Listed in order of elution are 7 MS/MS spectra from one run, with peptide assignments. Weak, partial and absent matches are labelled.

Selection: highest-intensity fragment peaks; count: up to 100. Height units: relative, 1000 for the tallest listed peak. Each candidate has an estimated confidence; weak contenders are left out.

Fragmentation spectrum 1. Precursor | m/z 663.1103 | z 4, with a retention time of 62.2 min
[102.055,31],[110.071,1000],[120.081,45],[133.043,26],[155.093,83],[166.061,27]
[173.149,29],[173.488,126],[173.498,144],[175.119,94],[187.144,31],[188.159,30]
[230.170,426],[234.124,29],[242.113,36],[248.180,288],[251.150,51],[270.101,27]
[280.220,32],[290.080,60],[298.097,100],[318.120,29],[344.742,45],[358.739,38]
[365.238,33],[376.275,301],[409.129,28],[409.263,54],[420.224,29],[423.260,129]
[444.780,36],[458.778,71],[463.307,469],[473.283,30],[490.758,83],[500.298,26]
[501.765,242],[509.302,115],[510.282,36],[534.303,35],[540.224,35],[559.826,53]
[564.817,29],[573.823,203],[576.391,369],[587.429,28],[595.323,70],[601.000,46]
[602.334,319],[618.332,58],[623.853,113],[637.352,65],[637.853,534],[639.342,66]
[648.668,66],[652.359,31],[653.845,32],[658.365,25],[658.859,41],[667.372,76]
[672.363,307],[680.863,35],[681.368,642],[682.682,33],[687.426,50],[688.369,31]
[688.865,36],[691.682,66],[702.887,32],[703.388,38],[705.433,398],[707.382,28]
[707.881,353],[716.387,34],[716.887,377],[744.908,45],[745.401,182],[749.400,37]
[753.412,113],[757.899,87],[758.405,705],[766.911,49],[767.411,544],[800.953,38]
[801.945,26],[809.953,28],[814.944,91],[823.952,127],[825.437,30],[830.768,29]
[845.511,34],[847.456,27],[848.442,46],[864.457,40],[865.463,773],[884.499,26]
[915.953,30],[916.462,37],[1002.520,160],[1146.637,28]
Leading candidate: (+229.16)-K(+229.16)EEATEGASATLHC(+57.02)ELSK(+229.16) as its M+1 isotope
Match confidence: 99%
Elemental formula: C104[13C]12H193N26[15N]3O38S; Residues whose order the peaks leave open: none
Assigned peaks: E immonium 102.055 | H immonium 110.071 | C(cam) immonium 133.043 | cleaved tag 230.170 | int(LH) 251.150 | int(HC(+57.02)-CO) 270.101 | int(C(+57.02)E) 290.080 | int(HC(+57.02)) 298.097 | b2(2+) 358.739 | y1 376.275 | b3(2+) 423.260 | b4(2+) 458.778 | y2 463.307 | b5-H2O(2+) 500.298 | y6(2+) 501.765 | b5(2+) 509.302 | int(LHC(+57.02)E) 540.224 | b6-H2O(2+) 564.817 | b6(2+) 573.823 | y3 576.391 | b1 587.429 | b13(3+) 595.323 | b7(2+) 602.334 | b8(2+) 637.853 | b14(3+) 648.668 | b9-H2O(2+) 672.363 | b9(2+) 681.368 | y4-H2O 687.426 | b15(3+) 691.682 | y4 705.433 | b10-H2O(2+) 707.881 | b10(2+) 716.887 | b11-H2O(2+) 758.405 | b11(2+) 767.411 | b12-H2O(2+) 814.944 | b12(2+) 823.952 | b3 845.511 | y5-H2O 847.456 | y5-NH3 848.442 | y5 865.463 | y6 1002.520 | b6 1146.637

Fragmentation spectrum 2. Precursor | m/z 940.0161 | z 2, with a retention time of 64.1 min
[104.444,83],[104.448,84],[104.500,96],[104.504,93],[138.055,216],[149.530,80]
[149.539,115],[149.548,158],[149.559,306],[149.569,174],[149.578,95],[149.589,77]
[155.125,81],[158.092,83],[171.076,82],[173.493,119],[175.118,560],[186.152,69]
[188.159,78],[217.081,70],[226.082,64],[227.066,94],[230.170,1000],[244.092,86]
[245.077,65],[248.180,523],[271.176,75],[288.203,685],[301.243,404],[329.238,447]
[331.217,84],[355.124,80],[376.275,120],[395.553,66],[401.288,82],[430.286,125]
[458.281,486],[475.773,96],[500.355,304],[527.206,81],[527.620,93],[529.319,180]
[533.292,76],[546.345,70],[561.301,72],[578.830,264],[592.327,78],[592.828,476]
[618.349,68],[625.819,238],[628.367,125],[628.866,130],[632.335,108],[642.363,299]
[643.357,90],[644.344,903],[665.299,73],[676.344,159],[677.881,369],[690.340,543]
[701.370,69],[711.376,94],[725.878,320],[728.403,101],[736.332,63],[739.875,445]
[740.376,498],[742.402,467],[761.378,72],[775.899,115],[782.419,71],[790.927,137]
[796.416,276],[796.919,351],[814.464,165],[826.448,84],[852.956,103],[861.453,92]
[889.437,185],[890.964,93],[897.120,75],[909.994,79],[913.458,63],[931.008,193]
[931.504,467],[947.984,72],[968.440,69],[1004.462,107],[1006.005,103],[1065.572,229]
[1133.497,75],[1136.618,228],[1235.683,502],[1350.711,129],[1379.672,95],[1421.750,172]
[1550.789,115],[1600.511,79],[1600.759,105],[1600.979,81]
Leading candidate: (+229.16)-VEADVAGH(+57.02)GQEVLIR
Match confidence: 70%
Assigned peaks: y1-NH3 158.092 | y1 175.118 | cleaved tag 230.170 | y2-NH3 271.176 | y2 288.203 | a1 301.243 | b1 329.238 | y3 401.288 | a2 430.286 | b2 458.281 | y4 500.355 | b3 529.319 | y9(2+) 533.292 | y11(2+) 618.349 | b10(2+) 625.819 | b4 644.344 | b11(2+) 690.340 | y13(2+) 711.376 | b12(2+) 739.875 | b12(2+) 13C 740.376 | y14(2+) 775.899 | b13(2+) 796.416 | b13(2+) 13C 796.919 | b14(2+) 852.956 | prec-H2O(2+) 931.008 | prec-NH3(2+) 931.504 | y10 1136.618 | y11 1235.683 | y12 1350.711 | b11 1379.672 | y13 1421.750 | y14 1550.789

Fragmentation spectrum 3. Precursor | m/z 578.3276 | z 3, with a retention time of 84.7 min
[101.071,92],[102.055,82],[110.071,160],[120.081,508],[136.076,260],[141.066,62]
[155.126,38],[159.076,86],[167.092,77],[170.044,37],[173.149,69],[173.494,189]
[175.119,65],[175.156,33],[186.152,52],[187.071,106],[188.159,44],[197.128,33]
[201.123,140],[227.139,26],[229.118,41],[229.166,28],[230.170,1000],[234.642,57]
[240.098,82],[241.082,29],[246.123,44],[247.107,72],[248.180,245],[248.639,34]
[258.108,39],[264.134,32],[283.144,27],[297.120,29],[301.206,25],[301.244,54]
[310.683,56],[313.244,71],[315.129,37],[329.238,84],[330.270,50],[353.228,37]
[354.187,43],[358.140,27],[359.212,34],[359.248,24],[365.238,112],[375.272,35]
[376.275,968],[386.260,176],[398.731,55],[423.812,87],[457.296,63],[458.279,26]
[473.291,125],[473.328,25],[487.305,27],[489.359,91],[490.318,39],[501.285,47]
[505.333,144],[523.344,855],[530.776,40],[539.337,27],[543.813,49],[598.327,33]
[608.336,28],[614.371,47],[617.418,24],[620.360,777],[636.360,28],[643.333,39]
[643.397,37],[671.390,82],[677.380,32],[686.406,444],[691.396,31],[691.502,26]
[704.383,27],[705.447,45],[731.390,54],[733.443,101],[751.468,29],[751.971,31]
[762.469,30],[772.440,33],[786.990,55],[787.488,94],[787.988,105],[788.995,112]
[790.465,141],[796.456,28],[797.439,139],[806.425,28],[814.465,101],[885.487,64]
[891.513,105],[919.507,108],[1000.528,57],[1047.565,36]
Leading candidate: FK(+229.16)DLGEQYFK(+229.16)
Match confidence: 99%
Elemental formula: C77[13C]8H127N15[15N]2O21; Precursor mass error: +0.5 ppm; Residues whose order the peaks leave open: F1-K2
Assigned peaks: Q immonium 101.071 | E immonium 102.055 | F immonium 120.081 | Y immonium 136.076 | int(GE-CO) 159.076 | int(GE) 187.071 | int(DL-CO) 201.123 | int(DL) 229.118 | cleaved tag 230.170 | int(EQ-H2O) 240.098 | int(EQ) 258.108 | int(GEQ-H2O) 297.120 | b3(2+) 310.683 | int(GEQ) 315.129 | y1-NH3 359.248 | y1 376.275 | int(K(+229.16)D) 473.291 | b2 505.333 | y2 523.344 | b3 620.360 | int(K(+229.16)DLG) 643.397 | y3 686.406 | a4 705.447 | b4 733.443 | a5 762.469 | b5 790.465 | y4-H2O 796.456 | y4-NH3 797.439 | y4 814.465 | a6 891.513 | b6 919.507 | y6 1000.528 | b7 1047.565

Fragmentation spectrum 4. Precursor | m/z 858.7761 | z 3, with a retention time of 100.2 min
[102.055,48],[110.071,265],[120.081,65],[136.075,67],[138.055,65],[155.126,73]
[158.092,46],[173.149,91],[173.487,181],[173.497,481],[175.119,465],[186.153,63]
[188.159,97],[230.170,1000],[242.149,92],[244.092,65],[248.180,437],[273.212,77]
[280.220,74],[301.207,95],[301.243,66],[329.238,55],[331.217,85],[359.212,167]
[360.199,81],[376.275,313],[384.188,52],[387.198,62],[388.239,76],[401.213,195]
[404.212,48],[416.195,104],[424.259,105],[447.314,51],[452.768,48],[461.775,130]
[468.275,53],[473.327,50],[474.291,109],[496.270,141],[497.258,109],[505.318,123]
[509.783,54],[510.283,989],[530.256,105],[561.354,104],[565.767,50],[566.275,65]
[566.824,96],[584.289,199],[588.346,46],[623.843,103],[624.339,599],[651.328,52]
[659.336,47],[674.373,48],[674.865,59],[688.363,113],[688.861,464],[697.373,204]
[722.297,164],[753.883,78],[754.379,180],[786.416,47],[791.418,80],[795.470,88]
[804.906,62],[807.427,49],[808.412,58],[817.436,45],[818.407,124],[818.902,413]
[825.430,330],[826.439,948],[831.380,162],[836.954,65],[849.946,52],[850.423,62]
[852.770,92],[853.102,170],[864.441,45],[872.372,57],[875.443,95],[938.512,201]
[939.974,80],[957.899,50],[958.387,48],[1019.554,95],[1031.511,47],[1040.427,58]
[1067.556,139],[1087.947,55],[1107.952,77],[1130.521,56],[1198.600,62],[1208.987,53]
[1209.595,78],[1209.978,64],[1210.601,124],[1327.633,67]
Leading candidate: (+229.16)-K(+229.16)MEGDLN(+0.98)EMEIQLSHANR
Match confidence: 98%
Elemental formula: C102[13C]8H182N28[15N]2O36S2; Precursor mass error: +3.2 ppm; Residues whose order the peaks leave open: K1-E3, A16-N17
Assigned peaks: E immonium 102.055 | H immonium 110.071 | y1-NH3 158.092 | y1 175.119 | cleaved tag 230.170 | int(IQ) 242.149 | y3 360.199 | y7-H2O(2+) 404.212 | b3(2+) 424.259 | b4(2+) 452.768 | y4 497.258 | b5(2+) 510.283 | y5-H2O 566.275 | b6(2+) 566.824 | y5 584.289 | b7(2+) 624.339 | b8(2+) 688.861 | y6 697.373 | b9(2+) 754.379 | y7-H2O 807.427 | y7-NH3 808.412 | b10(2+) 818.902 | y7 825.430 | prec-H2O(3+) 852.770 | prec-NH3(3+) 853.102 | b11(2+) 875.443 | y8 938.512 | b5 1019.554 | y9 1067.556 | y10 1198.600 | y11 1327.633

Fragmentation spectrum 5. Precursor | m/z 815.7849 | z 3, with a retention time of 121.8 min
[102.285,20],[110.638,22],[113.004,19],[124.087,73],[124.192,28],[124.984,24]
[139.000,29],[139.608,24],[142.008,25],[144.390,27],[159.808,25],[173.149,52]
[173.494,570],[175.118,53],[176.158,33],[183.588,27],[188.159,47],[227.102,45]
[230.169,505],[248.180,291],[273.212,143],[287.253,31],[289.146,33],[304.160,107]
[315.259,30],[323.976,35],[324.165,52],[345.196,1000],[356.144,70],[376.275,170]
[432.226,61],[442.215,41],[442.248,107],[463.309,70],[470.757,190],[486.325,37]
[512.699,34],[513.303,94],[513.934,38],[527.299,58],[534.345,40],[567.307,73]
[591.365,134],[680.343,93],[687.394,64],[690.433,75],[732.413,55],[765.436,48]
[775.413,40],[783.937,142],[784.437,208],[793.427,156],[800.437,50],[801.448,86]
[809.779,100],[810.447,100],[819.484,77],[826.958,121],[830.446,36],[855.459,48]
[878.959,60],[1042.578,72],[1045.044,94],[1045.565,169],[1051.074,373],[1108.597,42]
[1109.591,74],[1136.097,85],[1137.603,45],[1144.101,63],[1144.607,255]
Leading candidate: (+229.16)-N(+0.98)SFTIPSRPGIPEEVGASK(+229.16)
Match confidence: 99%
Elemental formula: C103[13C]8H179N25[15N]2O34; Precursor mass error: +0.5 ppm; Residues whose order the peaks leave open: F3-T4, P6-R8, P9-I11, P12-E13
Assigned peaks: cleaved tag 230.169 | b1 345.196 | int(PEE) 356.144 | y1 376.275 | b2 432.226 | y2 463.309 | y3 534.345 | b8(2+) 567.307 | y4 591.365 | b4 680.343 | y5 690.433 | a5 765.436 | b5-H2O 775.413 | b5 793.427 | prec-H2O(3+) 809.779 | y6 819.484 | y14(2+) 826.958 | y8 1045.565 | y18(2+) 1051.074

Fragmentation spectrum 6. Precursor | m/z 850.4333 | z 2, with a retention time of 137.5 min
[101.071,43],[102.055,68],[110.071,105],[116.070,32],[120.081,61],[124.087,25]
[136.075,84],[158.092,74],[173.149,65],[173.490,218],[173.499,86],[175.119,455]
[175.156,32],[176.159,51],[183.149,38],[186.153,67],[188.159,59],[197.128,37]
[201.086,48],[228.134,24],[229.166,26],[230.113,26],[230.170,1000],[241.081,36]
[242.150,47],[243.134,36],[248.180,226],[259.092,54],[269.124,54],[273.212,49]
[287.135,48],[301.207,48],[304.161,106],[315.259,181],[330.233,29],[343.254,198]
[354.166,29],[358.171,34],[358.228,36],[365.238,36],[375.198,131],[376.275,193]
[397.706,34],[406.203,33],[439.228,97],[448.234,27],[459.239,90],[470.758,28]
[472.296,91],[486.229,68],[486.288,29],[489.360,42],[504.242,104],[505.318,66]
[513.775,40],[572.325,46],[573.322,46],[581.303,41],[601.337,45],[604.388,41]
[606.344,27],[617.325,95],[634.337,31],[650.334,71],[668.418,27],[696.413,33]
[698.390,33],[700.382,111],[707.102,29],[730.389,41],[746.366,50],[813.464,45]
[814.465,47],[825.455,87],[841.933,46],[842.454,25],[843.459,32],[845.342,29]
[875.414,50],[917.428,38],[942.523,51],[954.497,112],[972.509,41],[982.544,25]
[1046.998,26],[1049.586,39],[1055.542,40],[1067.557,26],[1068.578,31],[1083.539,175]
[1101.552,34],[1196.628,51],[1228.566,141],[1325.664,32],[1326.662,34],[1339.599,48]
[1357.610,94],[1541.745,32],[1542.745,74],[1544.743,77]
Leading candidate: (+229.16)-IEELE(-18.01)EEIEAER
Match confidence: 55%
Could also be: (+229.16)-IEE(-18.01)LEEEIEAER [10%]; (+229.16)-IEE(-18.01)LEEELEAER [10%]
Assigned peaks (best match): E immonium 102.055 | y1-NH3 158.092 | y1 175.119 | cleaved tag 230.170 | y2-NH3 287.135 | y2 304.161 | a1 315.259 | b1 343.254 | int(ELE(-18.01)) 354.166 | y3-NH3 358.171 | y3 375.198 | b2 472.296 | y4-H2O 486.229 | y4 504.242 | b3 601.337 | y5 617.325 | b4-H2O 696.413 | y6 746.366 | b5 825.455 | y7 875.414 | b6 954.497 | a7 1055.542 | b7 1083.539 | b8 1196.628 | y10 1228.566 | b9 1325.664 | b9 13C 1326.662 | y11-H2O 1339.599 | y11 1357.610

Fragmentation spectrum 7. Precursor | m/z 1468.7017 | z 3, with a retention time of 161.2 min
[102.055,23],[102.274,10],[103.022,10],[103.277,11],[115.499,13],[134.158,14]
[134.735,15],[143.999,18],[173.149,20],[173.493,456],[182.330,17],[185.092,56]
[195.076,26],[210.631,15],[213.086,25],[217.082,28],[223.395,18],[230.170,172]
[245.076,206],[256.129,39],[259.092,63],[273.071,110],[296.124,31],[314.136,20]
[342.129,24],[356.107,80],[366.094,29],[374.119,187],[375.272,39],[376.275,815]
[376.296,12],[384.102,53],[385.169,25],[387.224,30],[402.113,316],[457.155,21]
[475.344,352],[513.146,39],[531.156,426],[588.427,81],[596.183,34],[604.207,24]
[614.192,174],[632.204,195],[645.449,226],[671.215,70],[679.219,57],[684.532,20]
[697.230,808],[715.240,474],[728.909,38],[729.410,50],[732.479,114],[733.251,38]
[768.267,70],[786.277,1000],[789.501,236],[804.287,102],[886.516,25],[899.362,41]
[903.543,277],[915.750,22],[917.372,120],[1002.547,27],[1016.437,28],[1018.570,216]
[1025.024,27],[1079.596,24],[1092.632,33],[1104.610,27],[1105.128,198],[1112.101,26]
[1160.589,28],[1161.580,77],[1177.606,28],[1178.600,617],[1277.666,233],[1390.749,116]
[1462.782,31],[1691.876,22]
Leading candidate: (+229.16)-LLTHPC(+57.02)TSADC(+57.02)TK(+229.16)M(+15.99)C(+57.02)DDEETTALVC(+57.02)DNGSGLVK(+229.16) as its M+2 isotope
Match confidence: 70%
Could also be: (+229.16)-LLTHP(+15.99)C(+57.02)TSADC(+57.02)TK(+229.16)MC(+57.02)DDEETTALVC(+57.02)DNGSGLVK(+229.16) as its M+2 isotope [15%]
Too few site-determining ions to place the modification firmly.
Assigned peaks (best match): E immonium 102.055 | cleaved tag 230.170 | int(DEE-H2O) 356.107 | int(DEE) 374.119 | y1 376.275 | int(TTAL) 387.224 | y2 475.344 | y3 588.427 | y4 645.449 | y5 732.479 | y6 789.501 | y7-NH3 886.516 | y7 903.543 | y8 1018.570 | y9-H2O 1160.589 | y9-NH3 1161.580 | y9 1178.600 | y10 1277.666 | y11 1390.749

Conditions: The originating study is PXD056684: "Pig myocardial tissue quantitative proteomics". Source species: Sus scrofa domesticus. Conditions of this sample: strain: Large White; material: myocardial tissue. Digest: trypsin. For these measurements the instrument was Orbitrap Fusion and fragmentation was done by HCD.